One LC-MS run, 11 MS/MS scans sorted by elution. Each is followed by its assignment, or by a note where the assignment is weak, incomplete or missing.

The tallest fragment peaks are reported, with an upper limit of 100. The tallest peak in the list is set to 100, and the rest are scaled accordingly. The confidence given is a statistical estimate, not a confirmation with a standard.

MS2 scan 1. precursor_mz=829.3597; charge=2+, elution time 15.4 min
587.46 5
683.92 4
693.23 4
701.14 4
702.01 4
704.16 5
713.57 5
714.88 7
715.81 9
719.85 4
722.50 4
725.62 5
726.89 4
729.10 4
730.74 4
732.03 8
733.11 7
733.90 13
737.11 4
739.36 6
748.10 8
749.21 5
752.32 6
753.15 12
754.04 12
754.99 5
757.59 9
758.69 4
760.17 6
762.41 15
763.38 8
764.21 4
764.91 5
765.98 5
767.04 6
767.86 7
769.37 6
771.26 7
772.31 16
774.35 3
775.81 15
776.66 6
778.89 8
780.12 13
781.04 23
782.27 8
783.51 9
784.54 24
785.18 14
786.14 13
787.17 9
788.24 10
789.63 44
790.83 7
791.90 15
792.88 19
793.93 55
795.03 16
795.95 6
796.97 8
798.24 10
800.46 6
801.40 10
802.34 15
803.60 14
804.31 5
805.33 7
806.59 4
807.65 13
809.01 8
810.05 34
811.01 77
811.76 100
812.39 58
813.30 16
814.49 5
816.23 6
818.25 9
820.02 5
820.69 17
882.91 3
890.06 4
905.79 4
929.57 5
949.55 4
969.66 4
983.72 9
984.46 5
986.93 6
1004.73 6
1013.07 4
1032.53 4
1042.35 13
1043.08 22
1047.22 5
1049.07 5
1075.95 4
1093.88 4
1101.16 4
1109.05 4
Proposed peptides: unidentified

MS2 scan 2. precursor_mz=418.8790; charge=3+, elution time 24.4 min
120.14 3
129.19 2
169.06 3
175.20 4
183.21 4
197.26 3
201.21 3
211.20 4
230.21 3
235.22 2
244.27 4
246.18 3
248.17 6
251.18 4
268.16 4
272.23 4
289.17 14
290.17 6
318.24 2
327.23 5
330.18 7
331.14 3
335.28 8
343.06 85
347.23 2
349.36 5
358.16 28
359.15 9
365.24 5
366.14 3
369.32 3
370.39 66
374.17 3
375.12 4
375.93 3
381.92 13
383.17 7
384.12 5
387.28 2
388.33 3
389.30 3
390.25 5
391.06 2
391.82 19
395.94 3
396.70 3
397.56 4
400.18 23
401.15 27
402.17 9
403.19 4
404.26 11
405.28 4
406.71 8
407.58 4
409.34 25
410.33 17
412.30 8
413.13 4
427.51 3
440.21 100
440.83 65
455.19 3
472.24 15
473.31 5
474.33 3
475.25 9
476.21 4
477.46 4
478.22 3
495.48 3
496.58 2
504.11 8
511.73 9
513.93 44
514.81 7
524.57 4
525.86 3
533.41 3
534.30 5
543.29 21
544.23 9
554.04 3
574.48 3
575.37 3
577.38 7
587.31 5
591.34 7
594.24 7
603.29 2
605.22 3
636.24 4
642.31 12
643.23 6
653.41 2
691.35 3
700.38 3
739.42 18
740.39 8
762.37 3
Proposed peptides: no reliable match

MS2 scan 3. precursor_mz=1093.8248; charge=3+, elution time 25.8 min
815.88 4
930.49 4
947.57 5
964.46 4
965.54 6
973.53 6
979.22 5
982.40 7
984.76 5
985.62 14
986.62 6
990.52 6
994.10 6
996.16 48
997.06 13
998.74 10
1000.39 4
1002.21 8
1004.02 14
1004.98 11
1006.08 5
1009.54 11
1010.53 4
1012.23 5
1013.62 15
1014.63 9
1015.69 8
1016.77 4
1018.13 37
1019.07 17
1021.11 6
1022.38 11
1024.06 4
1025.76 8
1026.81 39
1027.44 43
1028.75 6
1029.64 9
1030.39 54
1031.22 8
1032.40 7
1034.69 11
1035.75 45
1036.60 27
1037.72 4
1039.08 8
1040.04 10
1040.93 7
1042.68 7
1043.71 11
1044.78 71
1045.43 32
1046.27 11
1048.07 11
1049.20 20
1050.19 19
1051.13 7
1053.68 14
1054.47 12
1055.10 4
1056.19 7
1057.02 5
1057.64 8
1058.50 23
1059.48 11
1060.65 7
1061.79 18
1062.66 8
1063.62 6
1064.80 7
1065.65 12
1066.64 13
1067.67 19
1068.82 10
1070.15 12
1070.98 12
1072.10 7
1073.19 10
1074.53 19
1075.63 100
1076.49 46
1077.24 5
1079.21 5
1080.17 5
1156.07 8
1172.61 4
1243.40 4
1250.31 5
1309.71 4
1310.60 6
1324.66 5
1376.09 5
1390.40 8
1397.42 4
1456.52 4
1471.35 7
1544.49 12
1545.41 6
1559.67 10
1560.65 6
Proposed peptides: none found

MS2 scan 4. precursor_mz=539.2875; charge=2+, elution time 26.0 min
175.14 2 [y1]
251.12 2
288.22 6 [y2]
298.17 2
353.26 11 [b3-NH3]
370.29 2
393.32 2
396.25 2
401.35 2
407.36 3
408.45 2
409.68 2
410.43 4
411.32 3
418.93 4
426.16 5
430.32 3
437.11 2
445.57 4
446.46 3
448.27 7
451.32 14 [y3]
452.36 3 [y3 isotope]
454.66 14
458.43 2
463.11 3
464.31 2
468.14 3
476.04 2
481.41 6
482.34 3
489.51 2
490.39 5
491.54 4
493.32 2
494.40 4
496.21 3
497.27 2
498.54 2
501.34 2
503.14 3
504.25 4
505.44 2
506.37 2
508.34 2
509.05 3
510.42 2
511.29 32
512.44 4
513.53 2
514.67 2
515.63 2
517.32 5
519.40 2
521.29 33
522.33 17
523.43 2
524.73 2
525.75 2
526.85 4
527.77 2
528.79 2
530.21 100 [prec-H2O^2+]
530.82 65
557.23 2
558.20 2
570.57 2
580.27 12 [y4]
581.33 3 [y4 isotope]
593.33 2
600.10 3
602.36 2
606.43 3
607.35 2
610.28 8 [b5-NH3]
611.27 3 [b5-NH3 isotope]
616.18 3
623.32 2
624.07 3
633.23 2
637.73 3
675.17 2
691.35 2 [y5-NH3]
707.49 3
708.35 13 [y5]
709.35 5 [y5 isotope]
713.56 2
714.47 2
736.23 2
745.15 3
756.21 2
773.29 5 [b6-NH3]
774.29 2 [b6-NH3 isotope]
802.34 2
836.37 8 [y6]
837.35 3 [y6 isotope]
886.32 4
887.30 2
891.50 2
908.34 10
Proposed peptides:
- QLQQEYLR | 95%

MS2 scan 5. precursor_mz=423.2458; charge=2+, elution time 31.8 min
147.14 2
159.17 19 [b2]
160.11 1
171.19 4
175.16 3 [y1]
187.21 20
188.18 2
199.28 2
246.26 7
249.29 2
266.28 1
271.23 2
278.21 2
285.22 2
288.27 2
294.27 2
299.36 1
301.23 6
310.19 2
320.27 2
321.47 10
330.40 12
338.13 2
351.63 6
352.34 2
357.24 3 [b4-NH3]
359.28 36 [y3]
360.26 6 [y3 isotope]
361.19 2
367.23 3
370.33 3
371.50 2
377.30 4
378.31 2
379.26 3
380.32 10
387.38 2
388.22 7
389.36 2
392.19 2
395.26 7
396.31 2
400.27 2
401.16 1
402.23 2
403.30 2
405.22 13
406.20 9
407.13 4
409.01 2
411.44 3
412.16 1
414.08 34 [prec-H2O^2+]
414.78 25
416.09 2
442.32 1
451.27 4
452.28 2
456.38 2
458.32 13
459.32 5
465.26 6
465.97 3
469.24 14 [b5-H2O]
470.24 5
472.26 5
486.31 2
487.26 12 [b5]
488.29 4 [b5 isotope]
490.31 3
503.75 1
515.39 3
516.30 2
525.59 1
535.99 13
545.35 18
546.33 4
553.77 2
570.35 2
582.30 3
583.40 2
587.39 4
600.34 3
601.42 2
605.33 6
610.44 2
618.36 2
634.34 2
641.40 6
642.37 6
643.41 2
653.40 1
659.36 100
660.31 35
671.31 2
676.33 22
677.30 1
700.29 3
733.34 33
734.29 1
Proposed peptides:
- SASQLLAR | 80%

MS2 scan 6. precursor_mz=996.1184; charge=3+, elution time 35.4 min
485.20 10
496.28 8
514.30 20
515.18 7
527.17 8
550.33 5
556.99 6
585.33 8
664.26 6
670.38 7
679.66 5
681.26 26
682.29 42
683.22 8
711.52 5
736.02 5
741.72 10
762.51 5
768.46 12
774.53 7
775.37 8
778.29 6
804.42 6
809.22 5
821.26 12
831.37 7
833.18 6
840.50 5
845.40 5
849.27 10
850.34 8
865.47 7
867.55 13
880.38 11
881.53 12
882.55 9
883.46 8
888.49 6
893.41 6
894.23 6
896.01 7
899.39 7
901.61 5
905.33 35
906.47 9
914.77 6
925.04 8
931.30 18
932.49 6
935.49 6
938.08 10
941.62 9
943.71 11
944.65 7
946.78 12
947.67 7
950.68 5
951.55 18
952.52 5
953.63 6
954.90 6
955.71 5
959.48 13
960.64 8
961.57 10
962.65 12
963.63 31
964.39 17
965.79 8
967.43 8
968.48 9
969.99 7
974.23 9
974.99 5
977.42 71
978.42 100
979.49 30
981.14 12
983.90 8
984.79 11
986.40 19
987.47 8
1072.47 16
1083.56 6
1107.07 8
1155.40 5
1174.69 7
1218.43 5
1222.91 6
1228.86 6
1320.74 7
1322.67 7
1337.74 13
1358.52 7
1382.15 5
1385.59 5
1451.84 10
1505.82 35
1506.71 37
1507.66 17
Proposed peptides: no confident match

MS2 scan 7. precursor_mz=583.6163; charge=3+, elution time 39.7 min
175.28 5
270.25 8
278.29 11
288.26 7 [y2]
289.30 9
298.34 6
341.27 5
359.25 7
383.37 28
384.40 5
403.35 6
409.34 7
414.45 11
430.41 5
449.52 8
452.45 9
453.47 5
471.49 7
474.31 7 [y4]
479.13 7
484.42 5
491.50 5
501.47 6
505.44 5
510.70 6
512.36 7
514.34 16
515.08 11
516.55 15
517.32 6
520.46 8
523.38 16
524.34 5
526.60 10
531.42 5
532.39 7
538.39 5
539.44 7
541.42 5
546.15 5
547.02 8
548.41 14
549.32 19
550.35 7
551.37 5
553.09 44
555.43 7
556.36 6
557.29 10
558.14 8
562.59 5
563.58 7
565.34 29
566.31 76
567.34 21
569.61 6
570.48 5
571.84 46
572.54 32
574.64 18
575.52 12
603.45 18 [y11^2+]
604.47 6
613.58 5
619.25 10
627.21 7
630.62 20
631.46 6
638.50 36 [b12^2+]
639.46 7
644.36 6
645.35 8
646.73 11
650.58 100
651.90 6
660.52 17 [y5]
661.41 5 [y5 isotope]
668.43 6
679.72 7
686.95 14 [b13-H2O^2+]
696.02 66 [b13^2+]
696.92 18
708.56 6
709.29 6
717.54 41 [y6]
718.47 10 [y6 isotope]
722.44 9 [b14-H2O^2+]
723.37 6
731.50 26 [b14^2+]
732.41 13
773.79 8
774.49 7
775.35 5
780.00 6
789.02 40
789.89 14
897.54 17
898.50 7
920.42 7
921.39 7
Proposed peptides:
- GC[Carbamidomethyl]INVASQTTGWDALR | 80%

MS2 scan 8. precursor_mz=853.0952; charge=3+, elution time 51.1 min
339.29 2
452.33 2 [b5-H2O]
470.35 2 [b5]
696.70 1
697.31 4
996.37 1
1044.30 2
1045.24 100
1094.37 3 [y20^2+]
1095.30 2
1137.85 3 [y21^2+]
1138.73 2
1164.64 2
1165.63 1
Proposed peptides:
- IGLSVPPGLTITTDTC[Carbamidomethyl]AEFHTNGR | 60%

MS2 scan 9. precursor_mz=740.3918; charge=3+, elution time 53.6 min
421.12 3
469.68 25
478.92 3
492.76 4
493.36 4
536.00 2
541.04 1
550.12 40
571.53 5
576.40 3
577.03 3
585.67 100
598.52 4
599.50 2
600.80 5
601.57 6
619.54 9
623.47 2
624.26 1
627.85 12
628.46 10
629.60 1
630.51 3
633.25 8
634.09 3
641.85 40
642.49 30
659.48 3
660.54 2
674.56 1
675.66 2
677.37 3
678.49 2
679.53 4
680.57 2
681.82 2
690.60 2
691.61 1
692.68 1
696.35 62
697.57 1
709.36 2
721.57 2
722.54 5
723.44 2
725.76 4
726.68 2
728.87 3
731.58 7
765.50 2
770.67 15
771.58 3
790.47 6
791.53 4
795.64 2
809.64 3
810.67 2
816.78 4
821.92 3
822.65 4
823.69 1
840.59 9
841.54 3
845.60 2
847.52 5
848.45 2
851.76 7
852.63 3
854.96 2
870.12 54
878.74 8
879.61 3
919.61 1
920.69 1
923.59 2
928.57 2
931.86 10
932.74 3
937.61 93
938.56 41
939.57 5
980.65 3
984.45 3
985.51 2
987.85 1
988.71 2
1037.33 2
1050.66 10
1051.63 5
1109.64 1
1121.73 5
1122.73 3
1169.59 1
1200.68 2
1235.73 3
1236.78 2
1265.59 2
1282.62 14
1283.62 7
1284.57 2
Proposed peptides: unassigned

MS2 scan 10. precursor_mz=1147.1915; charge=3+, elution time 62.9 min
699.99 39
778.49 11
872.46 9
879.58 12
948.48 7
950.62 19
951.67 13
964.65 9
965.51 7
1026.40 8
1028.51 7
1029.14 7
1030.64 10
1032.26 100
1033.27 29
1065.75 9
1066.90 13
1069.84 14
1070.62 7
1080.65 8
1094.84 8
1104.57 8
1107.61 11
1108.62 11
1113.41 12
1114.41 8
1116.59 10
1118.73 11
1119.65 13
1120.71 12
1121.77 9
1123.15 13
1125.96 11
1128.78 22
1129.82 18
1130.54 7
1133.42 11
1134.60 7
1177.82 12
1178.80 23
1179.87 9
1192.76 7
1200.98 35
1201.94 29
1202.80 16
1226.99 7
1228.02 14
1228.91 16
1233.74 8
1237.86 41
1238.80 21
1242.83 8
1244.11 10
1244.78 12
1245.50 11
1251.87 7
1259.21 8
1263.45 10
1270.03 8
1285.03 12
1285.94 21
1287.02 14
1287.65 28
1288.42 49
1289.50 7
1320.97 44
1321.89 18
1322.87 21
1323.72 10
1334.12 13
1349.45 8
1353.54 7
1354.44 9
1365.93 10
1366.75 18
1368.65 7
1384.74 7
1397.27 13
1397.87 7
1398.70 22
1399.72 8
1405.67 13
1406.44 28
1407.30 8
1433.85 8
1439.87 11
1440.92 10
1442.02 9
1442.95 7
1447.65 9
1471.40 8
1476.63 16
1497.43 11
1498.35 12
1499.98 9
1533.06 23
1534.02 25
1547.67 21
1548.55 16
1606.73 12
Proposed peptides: no reliable match

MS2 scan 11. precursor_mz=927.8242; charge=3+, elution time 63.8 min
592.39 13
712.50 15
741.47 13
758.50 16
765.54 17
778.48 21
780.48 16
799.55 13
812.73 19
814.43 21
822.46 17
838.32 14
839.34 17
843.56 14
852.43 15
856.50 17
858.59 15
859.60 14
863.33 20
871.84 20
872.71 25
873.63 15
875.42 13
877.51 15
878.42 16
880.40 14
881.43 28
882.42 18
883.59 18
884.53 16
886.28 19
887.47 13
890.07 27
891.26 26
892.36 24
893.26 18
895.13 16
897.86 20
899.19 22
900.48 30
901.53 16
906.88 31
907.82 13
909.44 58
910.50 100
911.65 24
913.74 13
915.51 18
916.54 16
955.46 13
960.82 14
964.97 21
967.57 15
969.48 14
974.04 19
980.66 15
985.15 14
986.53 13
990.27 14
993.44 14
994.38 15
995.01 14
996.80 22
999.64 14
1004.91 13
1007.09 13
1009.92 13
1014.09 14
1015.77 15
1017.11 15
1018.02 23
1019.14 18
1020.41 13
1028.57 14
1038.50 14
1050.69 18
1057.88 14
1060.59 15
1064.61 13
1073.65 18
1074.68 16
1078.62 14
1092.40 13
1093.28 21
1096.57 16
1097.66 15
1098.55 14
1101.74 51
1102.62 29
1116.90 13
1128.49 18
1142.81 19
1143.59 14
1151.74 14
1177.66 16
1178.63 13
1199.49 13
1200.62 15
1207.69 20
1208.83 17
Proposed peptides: not identified

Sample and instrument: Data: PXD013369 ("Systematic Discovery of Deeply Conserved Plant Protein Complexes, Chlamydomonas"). The sample is from Chlamydomonas reinhardtii. Conditions of this sample: run type: fraction series; material: whole cells; fraction: 50. Digestion enzyme: trypsin. Tandem mass spectra were obtained by CID. Low-resolution MS/MS; allow 0.5 m/z on fragment masses.